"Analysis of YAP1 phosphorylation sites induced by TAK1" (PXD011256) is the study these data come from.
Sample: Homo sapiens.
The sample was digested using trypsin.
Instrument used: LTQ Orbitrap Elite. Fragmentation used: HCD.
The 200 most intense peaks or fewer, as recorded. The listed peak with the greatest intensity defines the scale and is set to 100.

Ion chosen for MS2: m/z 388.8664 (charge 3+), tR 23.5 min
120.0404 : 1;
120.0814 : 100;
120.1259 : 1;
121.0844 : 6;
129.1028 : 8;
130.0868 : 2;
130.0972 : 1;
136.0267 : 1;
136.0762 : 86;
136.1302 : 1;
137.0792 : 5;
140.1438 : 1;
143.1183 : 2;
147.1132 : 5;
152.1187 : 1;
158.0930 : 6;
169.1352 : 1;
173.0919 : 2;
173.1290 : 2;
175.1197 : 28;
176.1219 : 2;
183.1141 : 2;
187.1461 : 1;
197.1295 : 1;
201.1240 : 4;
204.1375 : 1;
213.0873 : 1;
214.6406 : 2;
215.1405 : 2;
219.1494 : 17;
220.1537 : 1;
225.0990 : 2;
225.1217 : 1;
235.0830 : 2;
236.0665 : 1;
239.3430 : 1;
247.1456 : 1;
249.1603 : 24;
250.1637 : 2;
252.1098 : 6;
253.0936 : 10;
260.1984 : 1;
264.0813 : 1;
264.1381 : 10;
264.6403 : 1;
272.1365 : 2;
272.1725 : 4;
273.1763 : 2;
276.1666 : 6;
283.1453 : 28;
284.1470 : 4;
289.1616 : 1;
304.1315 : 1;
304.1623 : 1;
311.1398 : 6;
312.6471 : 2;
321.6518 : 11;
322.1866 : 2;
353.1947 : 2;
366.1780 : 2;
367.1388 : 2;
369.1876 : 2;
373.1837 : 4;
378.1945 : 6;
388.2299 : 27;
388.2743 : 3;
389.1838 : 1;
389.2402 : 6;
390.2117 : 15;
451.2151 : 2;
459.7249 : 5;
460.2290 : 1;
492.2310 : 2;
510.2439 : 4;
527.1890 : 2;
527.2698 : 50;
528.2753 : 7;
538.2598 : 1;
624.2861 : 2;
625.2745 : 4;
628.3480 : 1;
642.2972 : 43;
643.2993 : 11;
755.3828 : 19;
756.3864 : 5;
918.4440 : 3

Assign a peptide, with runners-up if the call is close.
VFYIDHNTR
Confidence: confident

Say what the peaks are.
175.12 is y1, 276.17 is y2, 527.27 is y4, 264.14 is y4(2+), 642.30 is y5, 321.65 is y5(2+), 755.38 is y6, 378.19 is y6(2+), 918.44 is y7, 459.72 is y7(2+), 247.15 is b2, 158.09 is y1-17, 373.18 is y3-17, 510.24 is y4-17, 624.29 is y5-18, 625.27 is y5-17, 312.65 is y5-18(2+), 369.19 is y6-18(2+), 451.22 is y7-17(2+), 219.15 is a2, 225.10 is DH-28 internal, 252.11 is HN internal, 253.09 is DH internal, 283.15 is FY-28 internal, 311.14 is FY internal, 366.18 is IDH internal, 367.14 is DHN internal, 120.08 is imm(F), 136.08 is imm(Y), 121.08 is imm(F)+i, 137.08 is imm(Y)+i, 176.12 is y1+i, 220.15 is a2+i, 264.64 is y4(2+)+i, 284.15 is FY-28 internal+i, 460.23 is y7(2+)+i, 528.28 is y4+i, 643.30 is y5+i, 756.39 is y6+i

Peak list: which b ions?
b2.